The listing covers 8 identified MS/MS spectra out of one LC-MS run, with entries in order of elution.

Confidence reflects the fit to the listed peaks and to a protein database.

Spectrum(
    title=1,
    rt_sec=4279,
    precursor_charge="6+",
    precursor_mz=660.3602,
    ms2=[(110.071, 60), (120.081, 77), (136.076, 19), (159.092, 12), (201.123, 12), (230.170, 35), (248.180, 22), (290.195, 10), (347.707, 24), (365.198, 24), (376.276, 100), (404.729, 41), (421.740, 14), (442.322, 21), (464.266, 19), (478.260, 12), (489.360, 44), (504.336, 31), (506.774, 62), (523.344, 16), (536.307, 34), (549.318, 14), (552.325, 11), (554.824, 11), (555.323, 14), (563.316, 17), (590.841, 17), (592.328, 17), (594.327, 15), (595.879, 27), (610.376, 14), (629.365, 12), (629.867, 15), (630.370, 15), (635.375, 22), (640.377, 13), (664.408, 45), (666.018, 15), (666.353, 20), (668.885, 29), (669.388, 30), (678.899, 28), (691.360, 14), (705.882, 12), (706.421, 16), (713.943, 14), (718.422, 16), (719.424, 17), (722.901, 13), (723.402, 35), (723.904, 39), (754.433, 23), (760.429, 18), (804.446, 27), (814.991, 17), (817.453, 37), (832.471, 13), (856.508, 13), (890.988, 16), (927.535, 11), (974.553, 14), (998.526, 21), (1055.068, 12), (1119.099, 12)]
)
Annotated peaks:
  376.276 y1
  489.360 y2
  832.471 y5
  464.266 b2
  592.328 b3
  365.198 b4(2+)
  421.740 b5(2+)
  998.526 b15(2+)
  666.018 b15(3+)
  1055.068 b16(2+)
  1119.099 b17(2+)
  640.377 b9-H2O(2+)
  110.071 imm(H)
  120.081 imm(F)
  230.170 intact tag
  666.353 b15(3+) iso1
Leading candidate: [TMT6plex]-SFQHLLQTLNRPDSELQLSTGNGLFVNNDLK[TMT6plex] [strong]

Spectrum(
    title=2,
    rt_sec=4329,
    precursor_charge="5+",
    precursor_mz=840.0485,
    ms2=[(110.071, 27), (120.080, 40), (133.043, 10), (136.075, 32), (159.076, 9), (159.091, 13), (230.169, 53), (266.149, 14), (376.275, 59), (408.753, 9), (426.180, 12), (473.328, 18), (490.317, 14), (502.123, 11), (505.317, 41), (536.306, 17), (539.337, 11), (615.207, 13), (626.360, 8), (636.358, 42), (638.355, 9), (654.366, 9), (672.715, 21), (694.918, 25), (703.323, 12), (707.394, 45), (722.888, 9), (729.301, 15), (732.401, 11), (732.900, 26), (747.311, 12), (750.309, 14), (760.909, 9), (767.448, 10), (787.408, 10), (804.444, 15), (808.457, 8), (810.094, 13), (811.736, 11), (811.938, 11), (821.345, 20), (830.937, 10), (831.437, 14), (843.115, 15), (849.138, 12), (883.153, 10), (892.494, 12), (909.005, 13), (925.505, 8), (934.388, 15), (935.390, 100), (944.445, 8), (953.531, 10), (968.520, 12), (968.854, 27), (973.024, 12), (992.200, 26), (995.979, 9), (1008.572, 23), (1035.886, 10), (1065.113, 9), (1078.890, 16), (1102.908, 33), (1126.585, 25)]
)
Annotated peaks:
  376.275 y1
  505.317 y2
  636.358 y3
  707.394 y4
  1126.585 y16(2+)
  804.444 b5
  694.918 b8(2+)
  973.024 b13(2+)
  849.138 b16(3+)
  925.505 b18(3+)
  968.520 b19(3+)
  992.200 b20(3+)
  1035.886 b21(3+)
  1078.890 b22(3+)
  120.080 imm(F)
  159.091 imm(W)
  230.169 intact tag
  968.854 b19(3+) iso1
Leading candidate: [TMT6plex]-ALFQDVQK[TMT6plex]PSQDEWGK[TMT6plex]TQEAMEAALAMEK[TMT6plex] [strong]

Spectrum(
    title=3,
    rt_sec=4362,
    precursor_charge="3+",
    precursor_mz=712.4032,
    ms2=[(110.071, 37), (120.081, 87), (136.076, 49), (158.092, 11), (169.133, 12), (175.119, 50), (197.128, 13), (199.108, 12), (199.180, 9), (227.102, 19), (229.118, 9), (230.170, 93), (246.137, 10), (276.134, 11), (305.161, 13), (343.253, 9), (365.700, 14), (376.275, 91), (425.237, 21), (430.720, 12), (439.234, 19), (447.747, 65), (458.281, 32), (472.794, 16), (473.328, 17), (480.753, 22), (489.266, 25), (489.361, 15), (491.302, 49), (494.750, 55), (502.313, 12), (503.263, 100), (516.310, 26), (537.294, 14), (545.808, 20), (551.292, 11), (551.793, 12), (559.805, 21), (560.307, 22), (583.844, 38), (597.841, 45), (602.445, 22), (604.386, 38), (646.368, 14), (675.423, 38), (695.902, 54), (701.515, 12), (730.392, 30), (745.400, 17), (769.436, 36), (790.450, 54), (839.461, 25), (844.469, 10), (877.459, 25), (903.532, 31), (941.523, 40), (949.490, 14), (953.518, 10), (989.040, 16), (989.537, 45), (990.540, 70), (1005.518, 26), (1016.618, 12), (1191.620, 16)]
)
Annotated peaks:
  175.119 y1
  745.400 y5
  844.469 y6
  941.523 y7
  1191.620 y9
  839.461 y11(2+)
  343.253 b1
  458.281 b2
  472.794 b4(2+)
  516.310 b5(2+)
  597.841 b6(2+)
  646.368 b7(2+)
  695.902 b8(2+)
  769.436 b9(2+)
  158.092 y1-NH3
  305.161 y2-NH3
  120.081 imm(F)
  136.076 imm(Y)
  230.170 intact tag
Leading candidate: [TMT6plex]-LDK[TMT6plex]ESYPVFYLFR [very strong]

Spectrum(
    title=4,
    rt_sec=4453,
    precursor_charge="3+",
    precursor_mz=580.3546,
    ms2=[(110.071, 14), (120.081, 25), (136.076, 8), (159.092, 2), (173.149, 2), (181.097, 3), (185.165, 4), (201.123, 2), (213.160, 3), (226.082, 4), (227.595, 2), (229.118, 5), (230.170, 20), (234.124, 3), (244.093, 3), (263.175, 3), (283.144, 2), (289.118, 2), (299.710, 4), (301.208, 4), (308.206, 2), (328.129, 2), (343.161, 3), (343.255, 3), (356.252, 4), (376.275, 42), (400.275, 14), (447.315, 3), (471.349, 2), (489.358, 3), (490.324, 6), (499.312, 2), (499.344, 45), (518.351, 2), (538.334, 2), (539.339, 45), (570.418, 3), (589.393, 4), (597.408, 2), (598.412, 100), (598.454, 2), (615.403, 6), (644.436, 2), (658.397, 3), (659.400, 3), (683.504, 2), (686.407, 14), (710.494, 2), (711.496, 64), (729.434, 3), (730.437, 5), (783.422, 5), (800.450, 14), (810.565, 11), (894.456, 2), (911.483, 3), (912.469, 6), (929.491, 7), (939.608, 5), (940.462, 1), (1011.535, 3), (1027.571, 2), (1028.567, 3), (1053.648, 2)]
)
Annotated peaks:
  376.275 y1
  539.339 y2
  686.407 y3
  800.450 y4
  929.491 y5
  1028.567 y6
  301.208 b1
  400.275 b2
  499.344 b3
  598.412 b4
  711.496 b5
  810.565 b6
  939.608 b7
  1053.648 b8
  783.422 y4-NH3
  911.483 y5-H2O
  912.469 y5-NH3
  1011.535 y6-NH3
  471.349 a3
  570.418 a4
  683.504 a5
  185.165 int. VL-CO
  201.123 int. VE-CO
  213.160 int. VL
  226.082 int. EN-H2O
  229.118 int. VE
  244.093 int. EN
  343.161 int. VEN
  120.081 imm(F)
  136.076 imm(Y)
  230.170 intact tag
Leading candidate: [TMT6plex]-AVVVLVENFYK[TMT6plex] [very strong]

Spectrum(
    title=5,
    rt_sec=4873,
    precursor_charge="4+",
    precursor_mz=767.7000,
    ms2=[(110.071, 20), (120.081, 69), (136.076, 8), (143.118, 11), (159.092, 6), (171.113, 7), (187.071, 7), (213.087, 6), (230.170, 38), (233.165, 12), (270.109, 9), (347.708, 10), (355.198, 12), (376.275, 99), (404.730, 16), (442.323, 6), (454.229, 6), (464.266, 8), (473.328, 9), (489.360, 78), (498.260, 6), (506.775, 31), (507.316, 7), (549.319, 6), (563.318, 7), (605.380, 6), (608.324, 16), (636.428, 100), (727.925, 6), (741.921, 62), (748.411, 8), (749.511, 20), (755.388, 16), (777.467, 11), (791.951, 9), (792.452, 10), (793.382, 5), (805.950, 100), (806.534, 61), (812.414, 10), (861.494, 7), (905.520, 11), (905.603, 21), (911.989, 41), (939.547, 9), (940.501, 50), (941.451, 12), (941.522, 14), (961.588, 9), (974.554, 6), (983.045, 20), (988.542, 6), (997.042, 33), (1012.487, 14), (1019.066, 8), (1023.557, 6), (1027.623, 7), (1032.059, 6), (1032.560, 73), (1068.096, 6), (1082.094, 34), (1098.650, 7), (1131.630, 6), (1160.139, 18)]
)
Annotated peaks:
  376.275 y1
  489.360 y2
  636.428 y3
  749.511 y4
  806.534 y5
  905.603 y6
  608.324 b3
  755.388 b4
  812.414 b5
  941.451 b6
  1012.487 b7
  741.921 b9(2+)
  805.950 b10(2+)
  911.989 b12(2+)
  940.501 b13(2+)
  997.042 b14(2+)
  1032.560 b15(2+)
  1082.094 b16(2+)
  1131.630 b17(2+)
  1160.139 b18(2+)
  1023.557 b15-H2O(2+)
  143.118 int. GI-CO
  171.113 int. GI
  187.071 int. GE
  213.087 int. PD
  270.109 int. PDG
  454.229 int. PDGIA
  120.081 imm(F)
  136.076 imm(Y)
  230.170 intact tag
Leading candidate: [TMT6plex]-YNTFGEALK[TMT6plex]QPDGIAVVGIFLK[TMT6plex] [very strong]
Looks chimeric with: [TMT6plex]-VIHDNFGIVEGLM[Oxidation]TTVHAITATQK[TMT6plex] (4+), giving b2 442.323, y3 605.380, y5 777.467, y7 961.588, y8 1098.650

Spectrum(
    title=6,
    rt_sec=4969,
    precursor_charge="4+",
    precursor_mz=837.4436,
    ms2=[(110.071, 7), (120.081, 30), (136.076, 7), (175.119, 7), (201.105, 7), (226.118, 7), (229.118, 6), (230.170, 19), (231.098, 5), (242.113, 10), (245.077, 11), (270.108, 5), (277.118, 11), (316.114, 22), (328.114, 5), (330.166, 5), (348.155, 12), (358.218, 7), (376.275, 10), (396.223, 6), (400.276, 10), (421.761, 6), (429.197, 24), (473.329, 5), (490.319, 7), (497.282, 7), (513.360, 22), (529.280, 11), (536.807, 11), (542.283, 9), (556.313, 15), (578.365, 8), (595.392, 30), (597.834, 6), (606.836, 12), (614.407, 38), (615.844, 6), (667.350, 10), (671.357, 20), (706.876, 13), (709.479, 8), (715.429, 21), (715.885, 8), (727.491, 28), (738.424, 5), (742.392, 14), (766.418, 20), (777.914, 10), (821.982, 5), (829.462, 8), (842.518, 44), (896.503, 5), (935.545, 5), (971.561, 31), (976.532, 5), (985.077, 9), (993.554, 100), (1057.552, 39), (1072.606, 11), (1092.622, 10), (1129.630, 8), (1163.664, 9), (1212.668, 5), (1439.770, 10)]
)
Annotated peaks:
  175.119 y1
  595.392 y5
  829.462 y7
  1057.552 y9
  529.280 y9(2+)
  400.276 b2
  513.360 b3
  614.407 b4
  727.491 b5
  842.518 b6
  971.561 b7
  1072.606 b8
  1129.630 b9
  578.365 y5-NH3
  896.503 y8-CH4SO
  993.554 y9-CH4SO
  497.282 y9-CH4SO(2+)
  1092.622 y10-CH4SO
  1163.664 y11-CH4SO
  1439.770 y13-CH4SO
  709.479 b5-H2O
  1212.668 b10-H2O
  330.166 int. TID
  348.155 int. FEA
  120.081 imm(F)
  230.170 intact tag
Leading candidate: [TMT6plex]-AVLTIDETGTEAAAATVFEAVPMSM[Oxidation]PPILR [strong] or [TMT6plex]-AVLTIDETGTEAAAATVFEAVPM[Oxidation]SMPPILR [very weak]
The fragments leave the site open.

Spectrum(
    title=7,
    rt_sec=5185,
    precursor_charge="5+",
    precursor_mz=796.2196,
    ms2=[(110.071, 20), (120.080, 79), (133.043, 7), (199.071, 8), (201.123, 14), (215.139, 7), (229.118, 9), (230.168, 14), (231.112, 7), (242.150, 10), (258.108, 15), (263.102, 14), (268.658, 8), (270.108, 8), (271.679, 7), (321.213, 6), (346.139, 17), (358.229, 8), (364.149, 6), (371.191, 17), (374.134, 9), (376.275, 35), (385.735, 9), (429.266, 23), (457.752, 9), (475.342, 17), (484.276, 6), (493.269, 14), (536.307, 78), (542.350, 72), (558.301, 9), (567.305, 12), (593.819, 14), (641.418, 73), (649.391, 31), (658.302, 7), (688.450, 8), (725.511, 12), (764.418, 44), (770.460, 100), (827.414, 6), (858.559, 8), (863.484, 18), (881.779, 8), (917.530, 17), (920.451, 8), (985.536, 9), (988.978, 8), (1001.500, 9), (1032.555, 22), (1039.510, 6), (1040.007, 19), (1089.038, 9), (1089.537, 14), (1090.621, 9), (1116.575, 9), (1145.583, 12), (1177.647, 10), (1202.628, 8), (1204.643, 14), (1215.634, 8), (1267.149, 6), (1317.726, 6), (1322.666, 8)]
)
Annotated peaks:
  376.275 y1
  536.307 y2
  268.658 y2(2+)
  649.391 y3
  764.418 y4
  863.484 y5
  1090.621 y8
  1177.647 y9
  827.414 y13(2+)
  920.451 y14(2+)
  988.978 y15(2+)
  1039.510 y16(2+)
  1089.038 y17(2+)
  1145.583 y18(2+)
  358.229 b1
  429.266 b2
  542.350 b3
  641.418 b4
  770.460 b5
  917.530 b6
  1032.555 b7
  1204.643 b9
  1317.726 b10
  1116.575 b8-NH3
  201.123 int. VT
  229.118 int. VE
  242.150 int. IQ
  258.108 int. QE
  263.102 int. FD
  346.139 int. FDT-H2O
  364.149 int. FDT
  371.191 int. IQE
  484.276 int. IQEI
  110.071 imm(H)
  120.080 imm(F)
  133.043 imm(C(cam))
  230.168 intact tag
  1089.537 y17(2+) iso1
Leading candidate: [TMT6plex]-QALVEFDTAIQEILVTHWHSDHSGGIVDIC[Carbamidomethyl]K[TMT6plex] [very strong]

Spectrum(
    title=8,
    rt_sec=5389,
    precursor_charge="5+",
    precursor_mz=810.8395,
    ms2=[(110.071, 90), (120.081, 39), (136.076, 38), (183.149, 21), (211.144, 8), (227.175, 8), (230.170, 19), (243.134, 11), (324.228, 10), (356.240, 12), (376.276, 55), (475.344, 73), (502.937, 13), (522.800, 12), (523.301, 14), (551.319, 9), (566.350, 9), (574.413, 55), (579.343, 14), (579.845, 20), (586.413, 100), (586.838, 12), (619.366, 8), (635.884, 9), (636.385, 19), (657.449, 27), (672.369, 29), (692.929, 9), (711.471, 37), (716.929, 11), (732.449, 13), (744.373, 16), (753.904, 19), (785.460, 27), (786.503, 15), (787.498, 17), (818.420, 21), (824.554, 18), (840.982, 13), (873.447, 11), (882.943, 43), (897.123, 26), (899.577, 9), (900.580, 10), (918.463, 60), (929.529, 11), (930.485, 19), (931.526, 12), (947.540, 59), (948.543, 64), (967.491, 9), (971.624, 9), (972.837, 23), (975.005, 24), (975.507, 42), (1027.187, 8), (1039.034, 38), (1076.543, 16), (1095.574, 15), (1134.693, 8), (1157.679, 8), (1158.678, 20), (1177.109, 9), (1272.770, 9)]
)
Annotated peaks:
  376.276 y1
  475.344 y2
  574.413 y3
  711.471 y4
  356.240 y4(2+)
  824.554 y5
  971.624 y6
  1134.693 y7
  716.929 y10(2+)
  785.460 y11(2+)
  744.373 b5
  551.319 b6(2+)
  586.838 b7(2+)
  672.369 b9(2+)
  753.904 b10(2+)
  818.420 b11(2+)
  882.943 b12(2+)
  918.463 b13(2+)
  975.005 b14(2+)
  1039.034 b15(2+)
  1095.574 b16(2+)
  1177.109 b17(2+)
  873.447 b19(3+)
  897.123 b20(3+)
  972.837 b22(3+)
  1027.187 b23(3+)
  840.982 y12-NH3(2+)
  110.071 imm(H)
  120.081 imm(F)
  136.076 imm(Y)
  230.170 intact tag
  975.507 b14(2+) iso1
Leading candidate: [TMT6plex]-AAQEDK[TMT6plex]AGNYEEALQLYQHAVQYFLHVVK[TMT6plex] [very strong]

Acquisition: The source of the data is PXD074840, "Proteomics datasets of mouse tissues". The origin of the sample is Mus musculus. Sample conditions: strain: C57BL/6N; sex: male and female mixed in TMT set. Cleavage enzyme: trypsin. Instrument: Orbitrap Exploris 240; fragmentation: HCD.